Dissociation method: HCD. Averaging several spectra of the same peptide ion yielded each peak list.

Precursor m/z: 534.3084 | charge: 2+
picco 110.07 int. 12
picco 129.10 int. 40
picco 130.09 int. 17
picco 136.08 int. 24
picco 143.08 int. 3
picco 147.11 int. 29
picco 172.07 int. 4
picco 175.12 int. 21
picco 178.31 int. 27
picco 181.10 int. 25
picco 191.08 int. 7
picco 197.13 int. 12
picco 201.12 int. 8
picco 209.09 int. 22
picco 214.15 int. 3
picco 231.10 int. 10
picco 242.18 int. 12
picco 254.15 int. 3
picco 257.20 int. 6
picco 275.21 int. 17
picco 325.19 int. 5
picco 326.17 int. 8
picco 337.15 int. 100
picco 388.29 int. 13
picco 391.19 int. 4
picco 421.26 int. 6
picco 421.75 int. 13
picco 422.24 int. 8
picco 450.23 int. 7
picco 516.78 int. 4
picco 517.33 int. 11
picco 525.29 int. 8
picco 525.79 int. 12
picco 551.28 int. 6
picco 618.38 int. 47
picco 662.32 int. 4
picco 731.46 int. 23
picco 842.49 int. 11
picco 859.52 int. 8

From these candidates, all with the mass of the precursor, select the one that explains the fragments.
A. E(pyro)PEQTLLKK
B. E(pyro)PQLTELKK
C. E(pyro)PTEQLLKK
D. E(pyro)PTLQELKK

Answer: B, E(pyro)PQLTELKK. Matches among the b and y ions: 5 for A, 11 for B, 5 for C and 7 for D.

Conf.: almost certain, 99%
Ion assignments:
mz,ion
337.15,b(3)
618.38,y(5)
129.10,y(1)-H2O
147.11,y(1)
181.10,a(2)
731.46,y(6)
209.09,b(2)
275.21,y(2)
130.09,y(1)-NH3
421.75,y(7)-NH3^2
388.29,y(3)
242.18,internal-LK
525.79,p-NH3^2
517.33,y(4)
842.49,y(7)-NH3
231.10,internal-TE
859.52,y(7)
191.08,b(2)-H2O
450.23,b(4)
421.26,y(7)-H2O^2
257.20,y(2)-H2O
551.28,b(5)
662.32,b(6)-H2O